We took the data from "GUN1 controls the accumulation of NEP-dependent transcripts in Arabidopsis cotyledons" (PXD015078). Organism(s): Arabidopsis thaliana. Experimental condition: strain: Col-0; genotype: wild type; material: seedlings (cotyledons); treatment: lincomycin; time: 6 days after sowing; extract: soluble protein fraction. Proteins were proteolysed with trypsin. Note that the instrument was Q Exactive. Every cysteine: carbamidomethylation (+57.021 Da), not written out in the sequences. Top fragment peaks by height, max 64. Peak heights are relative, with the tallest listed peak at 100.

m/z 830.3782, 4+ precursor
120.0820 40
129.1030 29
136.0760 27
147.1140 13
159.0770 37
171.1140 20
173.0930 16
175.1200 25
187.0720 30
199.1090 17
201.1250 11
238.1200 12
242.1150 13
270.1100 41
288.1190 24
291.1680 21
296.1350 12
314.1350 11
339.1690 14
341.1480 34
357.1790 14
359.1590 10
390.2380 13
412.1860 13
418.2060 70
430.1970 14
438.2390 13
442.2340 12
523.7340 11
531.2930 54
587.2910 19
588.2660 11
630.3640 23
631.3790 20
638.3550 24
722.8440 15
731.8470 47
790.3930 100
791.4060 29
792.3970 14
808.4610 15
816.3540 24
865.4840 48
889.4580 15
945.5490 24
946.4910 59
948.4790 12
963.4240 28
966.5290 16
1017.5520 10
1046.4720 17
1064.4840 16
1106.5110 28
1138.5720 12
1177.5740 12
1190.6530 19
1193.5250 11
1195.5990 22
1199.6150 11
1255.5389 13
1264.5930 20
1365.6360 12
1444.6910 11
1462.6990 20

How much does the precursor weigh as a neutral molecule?
From (m/z − 1.00728) × 4 we get 3317.484 Da.

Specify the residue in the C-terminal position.
R, that is, arginine.

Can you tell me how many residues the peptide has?
A total of 31 residues.

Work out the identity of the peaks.
175.12 is y1 +R; 418.21 is y4 +GGE; 531.29 is y5 +L; 630.36 is y6 +V; 790.39 is y7 +C; 889.46 is y8 +V; 946.49 is y9 +G; 1106.51 is y10 +C; 1264.59 is y12 +GT; 1365.64 is y13 +T; 1462.70 is y14 +P; 731.85 is y14^2+; 187.07 is b2 +DA; 288.12 is b3 +T; 359.16 is b4 +A; 430.20 is b5 +A; 1444.69 is y14-H2O; 722.84 is y14-H2O^2+; 270.11 is b3-H2O; 341.15 is b4-H2O; 412.19 is b5-H2O; 159.08 is a2; 171.11 is internal LG; 173.09 is internal AT; 199.11 is internal TP; 357.18 is internal TPTG; 136.08 is imm Y

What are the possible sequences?
DATAAGVYVHYYEDEATPTGTCGVCVLGGER - confident

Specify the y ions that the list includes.
y1, y4, y5, y6, y7, y8, y9, y10, y12, y13 and y14.